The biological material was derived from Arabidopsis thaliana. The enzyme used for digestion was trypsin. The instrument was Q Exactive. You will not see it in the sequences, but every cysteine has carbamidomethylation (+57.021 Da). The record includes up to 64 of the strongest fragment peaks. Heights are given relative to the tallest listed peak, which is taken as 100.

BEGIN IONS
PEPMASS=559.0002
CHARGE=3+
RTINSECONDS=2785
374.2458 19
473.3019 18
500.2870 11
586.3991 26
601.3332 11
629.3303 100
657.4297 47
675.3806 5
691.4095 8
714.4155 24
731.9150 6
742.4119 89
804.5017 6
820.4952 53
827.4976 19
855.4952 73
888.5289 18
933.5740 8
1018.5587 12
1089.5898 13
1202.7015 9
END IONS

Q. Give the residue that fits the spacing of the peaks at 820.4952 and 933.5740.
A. The match is leucine or isoleucine (L/I): gap 113.0788, residue mass 113.0841.

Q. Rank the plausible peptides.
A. RTLEEILYALVVQK, almost certain, 99%

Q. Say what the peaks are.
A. 374.2458 = y3, 473.3019 = y4, 586.3991 = y5, 657.4297 = y6, 820.4952 = y7, 933.5740 = y8, 500.2870 = b4, 629.3303 = b5, 742.4119 = b6, 855.4952 = b7, 1018.5587 = b8, 1089.5898 = b9, 1202.7015 = b10, 601.3332 = a5, 714.4155 = a6, 827.4976 = a7

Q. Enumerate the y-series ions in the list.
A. y3, y4, y5, y6, y7 and y8.

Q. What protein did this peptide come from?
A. UV-B-induced protein At3g17800, chloroplastic (At3g17800, Q9LVJ0), residues 164 to 177; the same sequence is also encoded elsewhere (other genes: 3).

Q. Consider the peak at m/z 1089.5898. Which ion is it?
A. Assignment for m/z 1089.5898: b9, i.e. the first 9 residues (RTLEEILYA), charge 1+.